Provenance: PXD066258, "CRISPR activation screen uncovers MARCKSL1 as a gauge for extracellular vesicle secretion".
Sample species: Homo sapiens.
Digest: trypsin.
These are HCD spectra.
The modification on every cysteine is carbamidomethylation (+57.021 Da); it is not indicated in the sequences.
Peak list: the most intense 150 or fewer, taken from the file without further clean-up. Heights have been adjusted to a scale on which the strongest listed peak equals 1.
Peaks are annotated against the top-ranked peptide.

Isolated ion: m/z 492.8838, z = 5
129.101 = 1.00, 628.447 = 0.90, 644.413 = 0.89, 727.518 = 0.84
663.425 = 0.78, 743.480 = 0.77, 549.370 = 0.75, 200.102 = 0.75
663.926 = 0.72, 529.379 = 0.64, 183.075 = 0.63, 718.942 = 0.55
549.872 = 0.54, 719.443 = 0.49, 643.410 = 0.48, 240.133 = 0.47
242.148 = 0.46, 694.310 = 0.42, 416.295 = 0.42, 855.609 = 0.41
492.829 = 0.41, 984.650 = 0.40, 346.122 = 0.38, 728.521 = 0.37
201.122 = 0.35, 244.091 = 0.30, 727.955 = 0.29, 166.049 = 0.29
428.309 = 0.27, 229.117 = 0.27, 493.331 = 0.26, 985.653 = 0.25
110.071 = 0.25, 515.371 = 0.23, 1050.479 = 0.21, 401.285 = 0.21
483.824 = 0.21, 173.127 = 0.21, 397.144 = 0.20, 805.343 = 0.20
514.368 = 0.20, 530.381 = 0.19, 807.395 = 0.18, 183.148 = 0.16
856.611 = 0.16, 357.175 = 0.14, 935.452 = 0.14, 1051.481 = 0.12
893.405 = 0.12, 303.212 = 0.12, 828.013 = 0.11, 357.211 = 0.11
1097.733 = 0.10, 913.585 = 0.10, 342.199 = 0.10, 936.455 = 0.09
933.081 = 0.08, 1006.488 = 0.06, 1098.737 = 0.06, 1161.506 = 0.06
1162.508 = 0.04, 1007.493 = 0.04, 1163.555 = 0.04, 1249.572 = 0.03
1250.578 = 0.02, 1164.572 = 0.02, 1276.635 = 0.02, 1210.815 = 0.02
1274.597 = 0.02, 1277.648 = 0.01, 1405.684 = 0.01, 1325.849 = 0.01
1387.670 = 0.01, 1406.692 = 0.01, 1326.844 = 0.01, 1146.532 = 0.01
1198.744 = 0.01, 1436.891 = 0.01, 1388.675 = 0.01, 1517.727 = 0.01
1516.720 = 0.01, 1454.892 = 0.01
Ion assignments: y2 +RK = 303.212 | y3 +L = 416.295 | y4 +I = 529.379 | y5 +V = 628.447 | y6 +V = 727.518 | y7 +K = 855.609 | y7^2 = 428.309 | y8 +E = 984.650 | y9 +I = 1097.733 | y9^2 = 549.370 | y10 +L = 1210.815 | y11 +D = 1325.849 | y11^2 = 663.425 | b2 +AQ = 200.102 | b9 = 893.405 | b10 +L = 1006.488 | b12 +QD = 1249.572 | y1-H2O = 129.101 | y8-H2O^2 = 483.824 | y12-NH3^2 = 718.942 | b2-NH3 = 183.075 | int(LS-CO) = 173.127 | int(LS) = 201.122 | int(DL) = 229.117 | int(LQ) = 242.148 | int(QD) = 244.091 | int(DLI) = 342.199 | int(LQD) = 357.175 | int(EKV) = 357.211 | int(DGSH) = 397.144 | immonium H = 110.071 | y4 isotope = 530.381 | y9^2 isotope = 549.872 | y11^2 isotope = 663.926 | y12-NH3^2 isotope = 719.443 | y6 isotope = 728.521 | y7 isotope = 856.611 | y8 isotope = 985.653 | b10 isotope = 1007.493 | y9 isotope = 1098.737 | b12 isotope = 1250.578 | y11 isotope = 1326.844
Shortlist:
- AQDGSHPLSLQDLIEKVVILRK selected as M+1: 50%
- AQDGSHPLSLQ[Deamidated]DLIEKVVILRK: 35%
A deamidated peptide is hard to tell from a heavier isotope of the unmodified one.
Observed mass: 2459.383 Da (M+1 peak)